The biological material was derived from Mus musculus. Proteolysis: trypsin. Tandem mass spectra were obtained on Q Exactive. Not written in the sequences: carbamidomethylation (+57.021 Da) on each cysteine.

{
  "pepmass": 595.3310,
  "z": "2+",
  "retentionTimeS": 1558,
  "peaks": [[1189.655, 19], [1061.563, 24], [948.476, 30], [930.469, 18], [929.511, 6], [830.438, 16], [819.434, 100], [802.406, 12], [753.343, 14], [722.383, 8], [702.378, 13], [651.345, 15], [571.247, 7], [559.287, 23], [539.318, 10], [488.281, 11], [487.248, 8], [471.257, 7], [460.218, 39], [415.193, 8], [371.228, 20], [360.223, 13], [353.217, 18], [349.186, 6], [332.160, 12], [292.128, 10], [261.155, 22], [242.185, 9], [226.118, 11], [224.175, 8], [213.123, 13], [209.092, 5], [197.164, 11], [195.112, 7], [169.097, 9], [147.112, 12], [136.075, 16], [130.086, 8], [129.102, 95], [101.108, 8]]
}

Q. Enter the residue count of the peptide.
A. 10 residues.

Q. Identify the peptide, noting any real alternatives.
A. KLEPAYQVNK (0.99)

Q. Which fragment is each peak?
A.
101.108 a1
129.102 y1-H2O
130.086 y1-NH3
136.075 immonium Y
147.112 y1
169.097 PA internal
224.175 b2-H2O
242.185 b2
261.155 y2
292.128 YQ internal
332.160 PAY internal
353.217 b3-H2O
360.223 y3
371.228 b3
460.218 PAYQ internal
471.257 y4-NH3
488.281 y4
539.318 b5
559.287 PAYQV internal
651.345 y5
702.378 b6
722.383 y6
802.406 y7-NH3
819.434 y7
830.438 b7
929.511 b8
930.469 y8-H2O
948.476 y8
1061.563 y9
1189.655 precursor

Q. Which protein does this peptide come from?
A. Myosin-binding protein C, cardiac-type (Mybpc3, O70468), residues 364 to 373.

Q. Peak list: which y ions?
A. y1, y2, y3, y4, y5, y6, y7, y8 and y9.